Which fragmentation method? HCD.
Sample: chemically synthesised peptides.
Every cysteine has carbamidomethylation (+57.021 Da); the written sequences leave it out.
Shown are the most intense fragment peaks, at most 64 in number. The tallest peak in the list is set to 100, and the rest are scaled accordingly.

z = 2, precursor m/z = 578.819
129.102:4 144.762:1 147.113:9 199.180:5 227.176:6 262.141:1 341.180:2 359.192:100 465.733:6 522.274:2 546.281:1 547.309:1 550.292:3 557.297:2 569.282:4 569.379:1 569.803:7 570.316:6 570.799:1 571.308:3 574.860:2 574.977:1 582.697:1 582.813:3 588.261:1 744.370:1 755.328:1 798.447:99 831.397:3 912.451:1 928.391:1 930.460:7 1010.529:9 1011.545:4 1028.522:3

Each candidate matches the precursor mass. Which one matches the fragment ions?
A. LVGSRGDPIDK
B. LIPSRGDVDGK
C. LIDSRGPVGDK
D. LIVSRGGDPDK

D, peptide LIVSRGGDPDK. How many b and y ions does each candidate match? 4 for A, 6 for B, 7 for C and 13 for D.

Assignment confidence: 99%
Identified fragments: y1-H2O (129.10) | y1 (147.11) | a2 (199.18) | b2 (227.18) | y2 (262.14) | y3-H2O (341.18) | y3 (359.19) | y9++ (465.73) | y10++ (522.27) | b5 (569.38) | parent-NH3++ (570.32) | y6 (588.26) | y7 (744.37) | b8 (798.45) | y8 (831.40) | y9-H2O (912.45) | y9 (930.46) | b10 (1010.53)